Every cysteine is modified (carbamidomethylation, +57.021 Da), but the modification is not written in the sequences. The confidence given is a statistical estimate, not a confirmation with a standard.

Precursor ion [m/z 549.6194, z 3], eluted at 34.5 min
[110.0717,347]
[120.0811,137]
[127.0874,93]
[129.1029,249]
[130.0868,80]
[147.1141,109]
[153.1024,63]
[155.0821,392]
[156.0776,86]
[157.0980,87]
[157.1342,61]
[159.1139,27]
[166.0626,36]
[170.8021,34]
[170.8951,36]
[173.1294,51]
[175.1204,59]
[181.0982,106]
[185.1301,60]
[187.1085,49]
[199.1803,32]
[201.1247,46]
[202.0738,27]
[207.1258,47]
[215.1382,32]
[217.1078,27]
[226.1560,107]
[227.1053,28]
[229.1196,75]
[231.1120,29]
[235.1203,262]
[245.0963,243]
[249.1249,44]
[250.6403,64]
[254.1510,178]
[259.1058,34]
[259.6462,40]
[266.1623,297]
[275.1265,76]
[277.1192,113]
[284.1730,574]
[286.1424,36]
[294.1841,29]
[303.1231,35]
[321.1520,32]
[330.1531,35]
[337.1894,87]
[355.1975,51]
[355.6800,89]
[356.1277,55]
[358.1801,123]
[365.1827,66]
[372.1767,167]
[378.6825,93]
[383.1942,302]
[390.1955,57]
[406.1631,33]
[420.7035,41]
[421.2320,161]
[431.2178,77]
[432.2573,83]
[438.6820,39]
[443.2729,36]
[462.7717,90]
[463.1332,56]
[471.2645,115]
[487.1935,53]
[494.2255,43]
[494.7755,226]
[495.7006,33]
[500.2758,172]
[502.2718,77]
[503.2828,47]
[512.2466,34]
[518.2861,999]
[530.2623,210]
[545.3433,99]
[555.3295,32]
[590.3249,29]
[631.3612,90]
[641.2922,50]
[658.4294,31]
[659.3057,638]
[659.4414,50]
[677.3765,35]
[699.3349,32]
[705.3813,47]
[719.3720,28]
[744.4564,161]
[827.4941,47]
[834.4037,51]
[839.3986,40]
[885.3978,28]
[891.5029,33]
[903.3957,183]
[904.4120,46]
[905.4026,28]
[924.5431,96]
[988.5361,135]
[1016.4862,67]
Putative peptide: PGVEFEPM(+15.99)LIPHHK (confidence 99%)
Theoretical neutral mass: 1645.8286 Da; Share of listed intensity explained: 75%; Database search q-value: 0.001; From protein: Triacylglycerol hydrolase DDHD2 (DDHD2, O94830); Residues: 553-566; Neutral mass: 1645.836 Da; Specificity: one end was not made by the enzyme; Residues whose order the peaks leave open: P1-G2, P7-M8
Annotation: imm(H) at 110.0717; imm(F) at 120.0811; a2 at 127.0874; y1-H2O at 129.1029; y1-NH3 at 130.0868; y1 at 147.1141; b2 at 155.0821; internal GV at 157.0980; internal VE-CO at 201.1247; internal PH-CO at 207.1258; a3 at 226.1560; internal EP at 227.1053; internal VE at 229.1196; internal PH at 235.1203; internal PM(+15.99) at 245.0963; internal EF-CO at 249.1249; b3 at 254.1510; y4^2+ at 259.6462; y2-H2O at 266.1623; internal HH at 275.1265; internal EF at 277.1192; y2 at 284.1730; internal GVE at 286.1424; a4 at 355.1975; internal PM(+15.99)L at 358.1801; b4-H2O at 365.1827; internal PHH at 372.1767; b4 at 383.1942; internal EFE at 406.1631; y3 at 421.2320; internal PM(+15.99)LI at 471.2645; y8^2+ at 494.7755; y4-H2O at 500.2758; a5 at 502.2718; y4 at 518.2861; b5 at 530.2623; b6-H2O at 641.2922; b6 at 659.3057; internal PM(+15.99)LIPH at 705.3813; y6 at 744.4564; y7-CH4SO at 827.4941; b8-CH4SO at 839.3986; b8 at 903.3957; y8-CH4SO at 924.5431; y8 at 988.5361; b9 at 1016.4862

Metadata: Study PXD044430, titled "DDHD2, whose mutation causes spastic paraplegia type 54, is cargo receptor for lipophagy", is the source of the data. Sample source (organism): Homo sapiens. Sample details: strain: 293T; material: cell lysate; genotype: FLAG-DDHD2 overexpression; treatment: oleic acid; extract: anti-FLAG immunoprecipitation. Protease for the digest: trypsin. Instrument used: Orbitrap Fusion Lumos. Fragmentation used: HCD.